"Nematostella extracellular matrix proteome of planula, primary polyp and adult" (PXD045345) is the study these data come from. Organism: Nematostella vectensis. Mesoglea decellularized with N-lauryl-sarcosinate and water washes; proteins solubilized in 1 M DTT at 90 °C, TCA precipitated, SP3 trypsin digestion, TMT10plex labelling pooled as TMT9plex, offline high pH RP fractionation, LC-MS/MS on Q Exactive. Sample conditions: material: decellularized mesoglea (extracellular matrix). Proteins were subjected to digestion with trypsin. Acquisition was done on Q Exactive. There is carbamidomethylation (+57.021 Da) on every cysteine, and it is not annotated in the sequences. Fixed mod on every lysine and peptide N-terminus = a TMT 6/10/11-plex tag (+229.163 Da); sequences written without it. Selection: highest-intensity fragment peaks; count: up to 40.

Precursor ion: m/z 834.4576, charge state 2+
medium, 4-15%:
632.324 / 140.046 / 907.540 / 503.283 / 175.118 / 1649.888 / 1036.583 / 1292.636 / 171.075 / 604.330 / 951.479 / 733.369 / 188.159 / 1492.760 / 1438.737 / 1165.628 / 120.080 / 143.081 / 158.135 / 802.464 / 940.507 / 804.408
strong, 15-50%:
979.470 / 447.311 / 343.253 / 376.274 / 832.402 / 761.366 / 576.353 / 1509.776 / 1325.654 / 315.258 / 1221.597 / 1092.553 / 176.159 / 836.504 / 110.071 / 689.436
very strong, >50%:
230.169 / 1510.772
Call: ICEEAFIEAK, probability 99%
PTMs: only the fixed ones | Chemical formula: C69[13C]8H124N14[15N]2O22S | Theoretical neutral mass: 1666.9006 Da | From protein: 2-oxoglutarate dehydrogenase complex component E1 (NEMVEDRAFT_v1g189628, A7SGK7) | Residues: 499-508 | Species: Nematostella vectensis | Neutral mass: 1666.901 Da | Residues the ladder does not order: none
Assignments: 120.080 Imm-F, 230.169 whole tag, 315.258 a1, 343.253 b1, 376.274 y1, 447.311 y2, 503.283 b2, 576.353 y3, 604.330 a3, 632.324 b3, 689.436 y4, 733.369 a4, 761.366 b4, 804.408 a5, 832.402 b5, 836.504 y5, 907.540 y6, 951.479 a6, 979.470 b6, 1036.583 y7, 1092.553 b7, 1165.628 y8, 1221.597 b8, 1292.636 b9, 1325.654 y9